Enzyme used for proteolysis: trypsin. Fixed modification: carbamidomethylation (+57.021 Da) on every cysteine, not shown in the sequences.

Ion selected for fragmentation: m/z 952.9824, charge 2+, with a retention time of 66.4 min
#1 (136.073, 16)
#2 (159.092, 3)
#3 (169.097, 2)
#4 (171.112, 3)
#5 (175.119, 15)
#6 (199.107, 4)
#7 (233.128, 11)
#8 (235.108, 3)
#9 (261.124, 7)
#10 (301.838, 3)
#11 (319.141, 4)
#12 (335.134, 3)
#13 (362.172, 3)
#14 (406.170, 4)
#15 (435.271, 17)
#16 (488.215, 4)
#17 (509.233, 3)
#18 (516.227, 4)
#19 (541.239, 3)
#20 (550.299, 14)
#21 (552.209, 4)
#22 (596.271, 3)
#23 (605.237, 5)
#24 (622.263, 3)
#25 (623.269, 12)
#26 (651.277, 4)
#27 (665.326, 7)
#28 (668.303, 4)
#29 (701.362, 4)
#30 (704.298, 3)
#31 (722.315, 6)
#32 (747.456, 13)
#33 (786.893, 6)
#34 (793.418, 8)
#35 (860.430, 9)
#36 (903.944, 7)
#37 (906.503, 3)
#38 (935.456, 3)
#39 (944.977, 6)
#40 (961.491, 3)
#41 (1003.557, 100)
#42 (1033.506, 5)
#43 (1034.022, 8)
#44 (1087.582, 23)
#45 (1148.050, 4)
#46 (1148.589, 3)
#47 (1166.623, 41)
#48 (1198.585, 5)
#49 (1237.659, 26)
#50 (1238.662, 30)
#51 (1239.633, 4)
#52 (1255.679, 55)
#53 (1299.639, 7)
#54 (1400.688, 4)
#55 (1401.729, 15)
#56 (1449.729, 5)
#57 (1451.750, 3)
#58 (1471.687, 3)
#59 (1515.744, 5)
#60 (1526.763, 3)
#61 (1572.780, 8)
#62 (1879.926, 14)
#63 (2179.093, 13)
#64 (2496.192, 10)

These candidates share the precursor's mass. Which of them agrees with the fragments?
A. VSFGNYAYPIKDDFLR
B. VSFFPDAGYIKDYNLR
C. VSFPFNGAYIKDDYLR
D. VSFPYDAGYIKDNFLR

Chosen: A (VSFGNYAYPIKDDFLR). Count the b and y ions that match: 10 for A, 1 for B, 1 for C and 2 for D.

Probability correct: 0.99
Assignments:
| m/z | ion |
|---|---|
| 1003.557 | y8 |
| 1166.623 | y9 |
| 1238.662 | y10 isotope |
| 1237.659 | y10 |
| 435.271 | y3 |
| 175.119 | y1 |
| 550.299 | y4 |
| 233.128 | internal YP-CO |
| 793.418 | y6 |
| 665.326 | y5 |
| 261.124 | internal YP |
| 722.315 | b7-NH3 |
| 488.215 | b5-NH3 |
| 319.141 | internal FGN |
| 668.303 | b6 |
| 651.277 | b6-NH3 |
| 406.170 | internal SFGN |
| 335.134 | internal GNY |
| 906.503 | y7 |
| 235.108 | internal SF |
| 169.097 | b2-H2O |